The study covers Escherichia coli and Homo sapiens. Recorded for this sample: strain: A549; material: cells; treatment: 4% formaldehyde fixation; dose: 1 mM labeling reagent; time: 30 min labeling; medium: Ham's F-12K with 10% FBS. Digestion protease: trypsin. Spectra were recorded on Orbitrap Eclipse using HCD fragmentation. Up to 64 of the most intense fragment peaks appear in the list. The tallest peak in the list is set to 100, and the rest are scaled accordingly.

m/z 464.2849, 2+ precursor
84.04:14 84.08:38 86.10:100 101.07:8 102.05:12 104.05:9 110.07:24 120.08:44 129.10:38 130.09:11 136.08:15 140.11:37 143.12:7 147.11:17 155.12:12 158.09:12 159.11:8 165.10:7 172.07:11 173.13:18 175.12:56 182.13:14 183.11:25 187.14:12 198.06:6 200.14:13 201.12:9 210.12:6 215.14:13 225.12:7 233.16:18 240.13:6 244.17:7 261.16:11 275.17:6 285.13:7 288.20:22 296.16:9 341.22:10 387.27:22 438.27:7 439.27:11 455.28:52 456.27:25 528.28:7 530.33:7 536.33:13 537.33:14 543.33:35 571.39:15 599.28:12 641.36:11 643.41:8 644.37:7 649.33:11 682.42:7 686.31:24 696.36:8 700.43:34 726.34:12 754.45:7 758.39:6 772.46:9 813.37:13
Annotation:
84.04,E-H2O immonium
86.10,L/I immonium
101.07,a1
102.05,E immonium
158.09,y1-NH3
175.12,y1
200.14,a2
210.12,b2-H2O
288.20,y2
387.27,y3
455.28,p-H2O^2
571.39,y4
682.42,y5-H2O
700.43,y5
Rank 1: QVEK(prop)VLR
P(correct): 0.90
Formula: C41H74N12O12
Theoretical neutral mass: 926.5549 Da
Mass error: +0.4 ppm
Share of listed intensity explained: 35%
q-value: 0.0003
Organism: Homo sapiens
Measured neutral mass: 926.555 Da